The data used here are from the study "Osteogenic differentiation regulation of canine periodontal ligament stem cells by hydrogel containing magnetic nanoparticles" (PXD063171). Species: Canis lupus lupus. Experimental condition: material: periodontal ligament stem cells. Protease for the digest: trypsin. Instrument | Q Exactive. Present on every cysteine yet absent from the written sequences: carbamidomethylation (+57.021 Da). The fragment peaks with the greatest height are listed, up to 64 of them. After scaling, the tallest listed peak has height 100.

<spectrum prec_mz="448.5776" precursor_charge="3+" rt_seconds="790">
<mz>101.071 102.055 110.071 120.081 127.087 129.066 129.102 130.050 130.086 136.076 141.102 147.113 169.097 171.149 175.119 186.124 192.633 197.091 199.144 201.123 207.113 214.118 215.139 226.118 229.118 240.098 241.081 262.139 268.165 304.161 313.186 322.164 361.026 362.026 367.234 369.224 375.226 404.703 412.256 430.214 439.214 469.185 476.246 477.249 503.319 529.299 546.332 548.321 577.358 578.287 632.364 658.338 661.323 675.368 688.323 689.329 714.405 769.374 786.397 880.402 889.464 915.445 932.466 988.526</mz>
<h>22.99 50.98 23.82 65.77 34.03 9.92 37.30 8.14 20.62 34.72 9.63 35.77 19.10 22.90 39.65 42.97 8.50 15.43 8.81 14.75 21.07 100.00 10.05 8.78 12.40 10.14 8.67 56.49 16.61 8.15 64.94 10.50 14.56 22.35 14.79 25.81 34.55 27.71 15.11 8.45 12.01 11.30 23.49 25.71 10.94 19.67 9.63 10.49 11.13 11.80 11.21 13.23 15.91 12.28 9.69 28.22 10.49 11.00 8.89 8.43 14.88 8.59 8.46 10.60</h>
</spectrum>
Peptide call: VNVVEQEK(+43.01)IDK (0.90)
Mods: carbamylation on K8
Elemental formula: C57H98N16O21
Monoisotopic mass: 1342.7092 Da
Observed mass: 1342.711 Da
Order not fixed by the main ion series: V1-N2, E5-Q6, E7-K8
What each peak is: y1 147.113, y2 262.139, y3 375.226, y5 675.368, y7 932.466, b2 214.118, b3 313.186, b4 412.256, y1-H2O 129.102, y1-NH3 130.086, y4-NH3 529.299, y5-NH3 658.338, y6-NH3 786.397, y7-NH3 915.445, b2-NH3 197.091, b8-H2O^2 476.246, a2 186.124, Q immonium 101.071, E immonium 102.055